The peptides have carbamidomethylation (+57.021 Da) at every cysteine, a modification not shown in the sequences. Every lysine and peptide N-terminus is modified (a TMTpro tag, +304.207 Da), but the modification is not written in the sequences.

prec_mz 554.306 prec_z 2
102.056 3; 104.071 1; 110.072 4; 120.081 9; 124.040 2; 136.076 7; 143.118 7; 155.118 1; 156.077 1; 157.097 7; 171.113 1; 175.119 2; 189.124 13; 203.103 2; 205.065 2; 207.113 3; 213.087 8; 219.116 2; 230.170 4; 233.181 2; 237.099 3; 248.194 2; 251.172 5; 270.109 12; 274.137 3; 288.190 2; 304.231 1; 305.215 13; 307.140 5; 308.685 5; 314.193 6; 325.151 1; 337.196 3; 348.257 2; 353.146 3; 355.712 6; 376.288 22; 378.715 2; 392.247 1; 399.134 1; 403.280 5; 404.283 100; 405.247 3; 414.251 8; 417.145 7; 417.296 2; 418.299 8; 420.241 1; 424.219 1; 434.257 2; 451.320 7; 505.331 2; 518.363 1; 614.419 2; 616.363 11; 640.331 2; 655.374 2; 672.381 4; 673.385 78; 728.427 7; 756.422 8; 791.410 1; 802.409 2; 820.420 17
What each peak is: 157.097 -> internal-VG, 171.113 -> y2-H2O, 189.124 -> y2, 205.065 -> internal-GM(ox), 213.087 -> internal-PD, 270.109 -> internal-PDG, 288.190 -> y3, 305.215 -> intact tag, 376.288 -> a1, 404.283 -> b1, 417.145 -> internal-PDGM(ox), 616.363 -> b3, 640.331 -> y7-CH4SO, 655.374 -> b4-H2O, 673.385 -> b4, 756.422 -> b5-CH4SO, 802.409 -> b5-H2O, 820.420 -> b5
Candidate: VPDGM(ox)VGL [98%]
Molecular formula: C42[13C]7H83N9[15N]2O15S
Share of listed intensity explained: 66%
Bond coverage: 5 of 7
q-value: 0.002
Source protein: Far upstream element-binding protein 2 (KHSRP, Q92945)
Precursor neutral mass: 1106.597 Da
Specificity: one end was not made by the enzyme

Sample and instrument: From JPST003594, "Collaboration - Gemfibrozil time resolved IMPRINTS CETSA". Derived from Homo sapiens. Protease for the digest: trypsin. Run on Q Exactive, fragmented with HCD.